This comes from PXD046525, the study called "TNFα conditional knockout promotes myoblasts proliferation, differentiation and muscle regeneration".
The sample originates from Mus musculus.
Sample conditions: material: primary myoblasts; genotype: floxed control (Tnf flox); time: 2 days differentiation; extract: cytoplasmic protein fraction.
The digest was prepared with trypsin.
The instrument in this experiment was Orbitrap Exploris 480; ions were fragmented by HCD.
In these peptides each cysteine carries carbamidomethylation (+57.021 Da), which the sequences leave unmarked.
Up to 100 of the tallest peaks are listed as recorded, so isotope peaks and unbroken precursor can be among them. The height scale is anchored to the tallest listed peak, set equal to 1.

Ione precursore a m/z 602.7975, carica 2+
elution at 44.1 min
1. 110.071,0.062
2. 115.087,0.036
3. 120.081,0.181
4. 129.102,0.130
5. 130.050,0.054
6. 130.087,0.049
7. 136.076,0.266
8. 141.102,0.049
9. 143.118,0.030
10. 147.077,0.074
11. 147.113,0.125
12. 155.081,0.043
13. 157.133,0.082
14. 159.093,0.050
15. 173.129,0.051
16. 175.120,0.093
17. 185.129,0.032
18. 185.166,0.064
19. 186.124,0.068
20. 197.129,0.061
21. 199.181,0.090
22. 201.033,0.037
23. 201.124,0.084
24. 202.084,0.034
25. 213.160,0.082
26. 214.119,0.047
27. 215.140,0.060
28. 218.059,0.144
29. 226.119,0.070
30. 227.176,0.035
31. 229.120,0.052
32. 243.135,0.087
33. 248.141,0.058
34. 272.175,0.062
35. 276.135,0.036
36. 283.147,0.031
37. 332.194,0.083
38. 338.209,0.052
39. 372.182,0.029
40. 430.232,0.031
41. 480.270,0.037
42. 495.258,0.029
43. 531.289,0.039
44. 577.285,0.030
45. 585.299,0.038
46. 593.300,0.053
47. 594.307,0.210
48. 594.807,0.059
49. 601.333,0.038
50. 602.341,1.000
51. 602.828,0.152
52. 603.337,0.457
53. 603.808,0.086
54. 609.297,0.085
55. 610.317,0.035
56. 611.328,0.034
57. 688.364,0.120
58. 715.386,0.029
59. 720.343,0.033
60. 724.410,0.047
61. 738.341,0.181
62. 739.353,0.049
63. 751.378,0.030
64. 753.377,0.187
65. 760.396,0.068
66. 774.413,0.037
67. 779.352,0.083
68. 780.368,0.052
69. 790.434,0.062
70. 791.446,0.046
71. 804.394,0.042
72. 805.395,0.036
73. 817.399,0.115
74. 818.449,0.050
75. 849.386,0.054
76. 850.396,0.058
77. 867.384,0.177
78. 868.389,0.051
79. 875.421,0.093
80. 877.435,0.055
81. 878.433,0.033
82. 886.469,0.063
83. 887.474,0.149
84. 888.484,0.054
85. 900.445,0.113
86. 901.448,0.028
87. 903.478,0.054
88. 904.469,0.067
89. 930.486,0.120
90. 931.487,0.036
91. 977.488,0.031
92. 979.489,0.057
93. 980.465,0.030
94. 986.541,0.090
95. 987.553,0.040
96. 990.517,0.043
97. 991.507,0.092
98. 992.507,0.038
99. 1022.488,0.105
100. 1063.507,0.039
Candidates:
- [Gln->pyro-Glu]-QILEENYGQK (prob. 99%)
Modifications: cyclisation to pyroglutamate on the N-terminus | Matched intensity: 18% | Backbone bonds with an ion: 7 of 9 | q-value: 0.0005 | Source protein: Farnesyl pyrophosphate synthase (Fdps, Q920E5) | Protein positions: 284-293 | Protein's organism: Mus musculus | Precursor neutral mass: 1203.580 Da | Order not shown by the fragments: Q1-I2, G8-Q9
Labelled peaks: 129.102 = y(1)-H2O+, 130.087 = y(1)-NH3+, 136.076 = immonium Y, 147.113 = y(1)+, 197.129 = a(2)+, 332.194 = y(3)+, 338.209 = b(3)+, 495.258 = y(4)+, 609.297 = y(5)+, 720.343 = y(6)-H2O+, 738.341 = y(6)+, 849.386 = y(7)-H2O+, 850.396 = y(7)-H2O+ M+1, 867.384 = y(7)+, 868.389 = y(7)+ M+1, 980.465 = y(8)+
Likely co-fragmented peptide: QFLESSELPR (2+), giving 175.120 = y(1)+, 276.135 = b(2)+, 601.333 = y(5)+, 688.364 = y(6)+, 817.399 = y(7)+, 930.486 = y(8)+